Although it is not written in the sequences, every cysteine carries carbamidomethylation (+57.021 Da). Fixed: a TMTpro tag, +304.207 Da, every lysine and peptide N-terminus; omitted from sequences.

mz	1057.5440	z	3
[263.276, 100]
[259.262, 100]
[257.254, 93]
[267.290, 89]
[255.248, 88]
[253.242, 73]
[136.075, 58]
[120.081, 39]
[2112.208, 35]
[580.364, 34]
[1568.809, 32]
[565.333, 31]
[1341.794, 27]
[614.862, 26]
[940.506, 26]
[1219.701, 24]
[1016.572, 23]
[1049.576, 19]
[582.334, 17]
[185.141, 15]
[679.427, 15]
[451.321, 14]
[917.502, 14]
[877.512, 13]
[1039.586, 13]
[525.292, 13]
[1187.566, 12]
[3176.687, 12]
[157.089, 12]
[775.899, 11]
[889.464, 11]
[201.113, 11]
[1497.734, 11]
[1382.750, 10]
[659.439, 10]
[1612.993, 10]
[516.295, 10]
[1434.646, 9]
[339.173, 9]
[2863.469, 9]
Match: ILQSSSEIGYDAMLGDFVNM(+15.99)VEK, fairly high, 90%
Error: -2.2 ppm
Matched intensity: 25%
Bonds covered: 10 of 22
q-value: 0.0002
Precursor neutral mass: 3169.610 Da
Explained peaks:
m/z 136.08: immonium Y
m/z 120.08: immonium F
m/z 580.36: y2
m/z 1568.81: b12
m/z 940.51: y5
m/z 1219.70: b9
m/z 1049.58: b7
m/z 679.43: y3
m/z 451.32: y1
m/z 1039.59: y6
m/z 1382.75: b10
m/z 659.44: b3

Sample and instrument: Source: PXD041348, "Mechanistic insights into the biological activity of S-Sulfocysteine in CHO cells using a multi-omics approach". This sample is of Cricetulus griseus origin. The sample: run type: fraction series; strain: CHO-K1 GS; material: cells; extract: tryptic peptides, high pH reversed-phase fraction; fraction: fraction 3. Proteolysis: trypsin. Which instrument? timsTOF Pro.